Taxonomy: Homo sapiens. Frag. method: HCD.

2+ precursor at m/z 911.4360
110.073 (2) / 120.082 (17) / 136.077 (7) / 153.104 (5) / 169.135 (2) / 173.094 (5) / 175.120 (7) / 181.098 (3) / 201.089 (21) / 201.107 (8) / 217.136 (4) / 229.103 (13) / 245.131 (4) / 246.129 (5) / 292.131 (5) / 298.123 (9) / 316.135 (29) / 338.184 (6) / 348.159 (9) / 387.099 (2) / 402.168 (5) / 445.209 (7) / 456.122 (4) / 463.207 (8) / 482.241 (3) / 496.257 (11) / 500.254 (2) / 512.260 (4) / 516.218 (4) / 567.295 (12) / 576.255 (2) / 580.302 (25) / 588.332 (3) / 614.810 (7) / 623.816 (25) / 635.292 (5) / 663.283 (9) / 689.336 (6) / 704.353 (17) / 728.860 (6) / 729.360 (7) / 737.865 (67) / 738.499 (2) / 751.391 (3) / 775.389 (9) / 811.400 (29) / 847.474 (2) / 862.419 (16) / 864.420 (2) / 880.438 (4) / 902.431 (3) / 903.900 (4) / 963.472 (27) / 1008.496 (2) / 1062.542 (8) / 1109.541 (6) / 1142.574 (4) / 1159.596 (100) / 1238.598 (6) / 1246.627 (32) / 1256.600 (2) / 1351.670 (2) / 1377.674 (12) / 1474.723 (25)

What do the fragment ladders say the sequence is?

Precursor m/z 911.4360, charge 2+, neutral mass 1820.857 Da.

We read the y series from the C-terminus, starting from water plus a proton (19.018):
y1 175.120: +156.102 = R
y2 338.184: +163.064 = Y
y4 496.257: +158.073 = a gap consistent with A + S, or G + T
y5 567.295: +71.038 = A
y6 704.353: +137.058 = H
y7 775.389: +71.036 = A
y8 862.419: +87.030 = S
y9 963.472: +101.053 = T
y10 1062.542: +99.070 = V
y11 1159.596: +97.054 = P
y12 1246.627: +87.031 = S
y13 1377.674: +131.047 = M
y14 1474.723: +97.049 = P
Final y -> MH+: 347.14 = residues left unassigned

From the N-terminus, the b series, with one proton (1.007) as its origin:
b2 201.089: +200.082 = a gap consistent with A + E
b3 348.159: +147.070 = F
b4 445.209: +97.050 = P
b5 576.255: +131.046 = M
b6 663.283: +87.028 = S

From these steps alone: <gap 200.082>FPMSPVTSAHA<gap 158.073>YR.

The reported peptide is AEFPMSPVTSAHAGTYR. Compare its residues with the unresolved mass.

- AE: calculated 200.080, observed 200.082
- GT: calculated 158.069, observed 158.073
Whole peptide: calculated 1820.852 Da, measured 1820.857.

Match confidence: almost certain
Annotated peaks: {"110.073": "imm(H)", "120.082": "imm(F)", "136.077": "imm(Y)", "173.094": "a2", "175.120": "y1", "201.089": "b2", "201.107": "internal PM-CO", "217.136": "internal FP-CO", "229.103": "internal PM", "245.131": "internal FP", "298.123": "internal PMS-H2O", "316.135": "internal PMS", "338.184": "y2", "348.159": "b3", "445.209": "b4", "463.207": "internal FPMS", "482.241": "y9²⁺", "496.257": "y4", "512.260": "internal PMSPV", "567.295": "y5", "576.255": "b5", "580.302": "y11²⁺", "614.810": "y12-H2O²⁺", "623.816": "y12²⁺", "635.292": "a6", "663.283": "b6", "689.336": "y13²⁺", "704.353": "y6", "728.860": "y14-H2O²⁺", "729.360": "y14-NH3²⁺", "737.865": "y14²⁺", "775.389": "y7", "811.400": "y15²⁺", "862.419": "y8", "902.431": "precursor-H2O²⁺", "963.472": "y9", "1062.542": "y10", "1142.574": "y11-NH3", "1159.596": "y11", "1246.627": "y12", "1377.674": "y13", "1474.723": "y14"}